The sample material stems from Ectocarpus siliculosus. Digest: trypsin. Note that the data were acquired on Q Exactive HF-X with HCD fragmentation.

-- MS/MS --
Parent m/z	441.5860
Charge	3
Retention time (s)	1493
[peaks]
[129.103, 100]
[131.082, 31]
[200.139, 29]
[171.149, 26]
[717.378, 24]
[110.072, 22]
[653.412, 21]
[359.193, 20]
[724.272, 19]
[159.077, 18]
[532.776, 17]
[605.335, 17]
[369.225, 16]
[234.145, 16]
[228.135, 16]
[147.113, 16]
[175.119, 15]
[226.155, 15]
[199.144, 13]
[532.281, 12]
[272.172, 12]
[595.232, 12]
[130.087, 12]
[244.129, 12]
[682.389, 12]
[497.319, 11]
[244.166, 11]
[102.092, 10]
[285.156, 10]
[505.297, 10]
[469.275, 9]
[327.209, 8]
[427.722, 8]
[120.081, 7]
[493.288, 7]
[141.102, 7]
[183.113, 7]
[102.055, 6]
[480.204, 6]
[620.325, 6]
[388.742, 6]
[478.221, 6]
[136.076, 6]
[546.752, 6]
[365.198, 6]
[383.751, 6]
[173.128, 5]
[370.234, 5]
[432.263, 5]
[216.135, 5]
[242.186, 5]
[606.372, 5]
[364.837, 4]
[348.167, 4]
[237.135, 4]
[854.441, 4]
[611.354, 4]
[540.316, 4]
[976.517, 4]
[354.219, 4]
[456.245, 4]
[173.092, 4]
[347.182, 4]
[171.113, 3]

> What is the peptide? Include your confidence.
LKQVHPDTGISK, probability 99%

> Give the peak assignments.
110.07 -> Imm-H, 129.10 -> y1-H2O, 130.09 -> y1-NH3, 147.11 -> y1, 216.14 -> y2-H2O, 226.16 -> b4-H2O++, 234.15 -> y2, 242.19 -> b2, 359.19 -> y7++, 427.72 -> y8++, 493.29 -> KQVH internal, 505.30 -> y5, 532.28 -> y10-H2O++, 532.78 -> y10-NH3++, 605.34 -> y11++, 606.37 -> b5, 620.33 -> y6, 717.38 -> y7, 854.44 -> y8, 976.52 -> b9

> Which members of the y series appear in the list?
y1, y2, y5, y6, y7, y8 and y11.

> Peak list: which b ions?
b2, b5 and b9.

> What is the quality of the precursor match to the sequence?
Expected m/z 441.5857; deviation +0.6 ppm.

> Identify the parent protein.
Histone H2B (Esi_0037_0094, D7FWI8), residues 37 to 48.